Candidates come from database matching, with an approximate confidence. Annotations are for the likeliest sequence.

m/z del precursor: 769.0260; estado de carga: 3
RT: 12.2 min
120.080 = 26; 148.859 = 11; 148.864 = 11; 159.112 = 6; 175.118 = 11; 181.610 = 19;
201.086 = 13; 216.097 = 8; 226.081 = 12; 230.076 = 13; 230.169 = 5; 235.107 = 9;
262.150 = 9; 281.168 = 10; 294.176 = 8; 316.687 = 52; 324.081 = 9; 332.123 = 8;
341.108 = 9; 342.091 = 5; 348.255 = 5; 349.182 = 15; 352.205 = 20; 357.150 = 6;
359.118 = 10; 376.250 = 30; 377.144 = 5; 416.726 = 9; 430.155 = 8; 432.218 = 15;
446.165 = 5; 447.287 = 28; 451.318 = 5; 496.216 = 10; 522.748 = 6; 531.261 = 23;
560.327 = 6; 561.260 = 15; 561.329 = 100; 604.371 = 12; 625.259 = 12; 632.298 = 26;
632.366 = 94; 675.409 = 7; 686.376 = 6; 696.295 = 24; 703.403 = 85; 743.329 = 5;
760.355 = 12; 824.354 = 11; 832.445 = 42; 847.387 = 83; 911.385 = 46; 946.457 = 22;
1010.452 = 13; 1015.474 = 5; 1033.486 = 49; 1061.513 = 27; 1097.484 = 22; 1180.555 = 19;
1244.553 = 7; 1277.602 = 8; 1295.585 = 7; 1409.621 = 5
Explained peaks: 175.12 y1 +R, 262.15 y2 +S, 349.18 y3 +S, 496.22 y4 +M[+15.9949], 625.26 y5 +E, 696.30 y6 +A, 824.35 y7 +Q, 911.39 y8 +S, 1010.45 y9 +V, 1097.48 y10 +S, 1244.55 y11 +F, 376.25 b1 +[+304.2071]-A, 447.29 b2 +A, 561.33 b3 +N, 632.37 b4 +A, 703.40 b5 +A, 832.45 b6 +E, 1061.51 b8 +ND, 432.22 y4-CH4SO, 561.26 y5-CH4SO, 632.30 y6-CH4SO, 760.36 y7-CH4SO, 847.39 y8-CH4SO, 946.46 y9-CH4SO, 1033.49 y10-CH4SO, 1180.56 y11-CH4SO, 1295.59 y12-CH4SO, 1409.62 y13-CH4SO, 686.38 b5-NH3, 1277.60 b10-H2O, 348.26 a1, 604.37 a4, 675.41 a5, 201.09 internal AE, 216.10 internal SQ, 230.08 internal ND, 235.11 internal FS, 341.11 internal END-H2O, 359.12 internal END, 377.14 internal NDF, 430.16 internal AEND, 120.08 imm(F)
Potential peptides:
* [+304.2071]-AANAAENDFSVSQAEM[+15.9949]SSR [firm]
Elemental formula: C87[13C]7H150N26[15N]2O37S; Error: -2.2 ppm; Bonds covered: 17 of 18; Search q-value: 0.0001; Protein: ATP-binding cassette sub-family F member 1 (ABCF1, Q8NE71); Organism: Homo sapiens

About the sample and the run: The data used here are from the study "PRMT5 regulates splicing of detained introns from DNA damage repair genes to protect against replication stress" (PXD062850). The sample is from Homo sapiens. Experimental condition: material: Merkel cell carcinoma cells. Proteins were subjected to digestion with trypsin. Instrument used: Orbitrap Eclipse. Fragmentation used: HCD.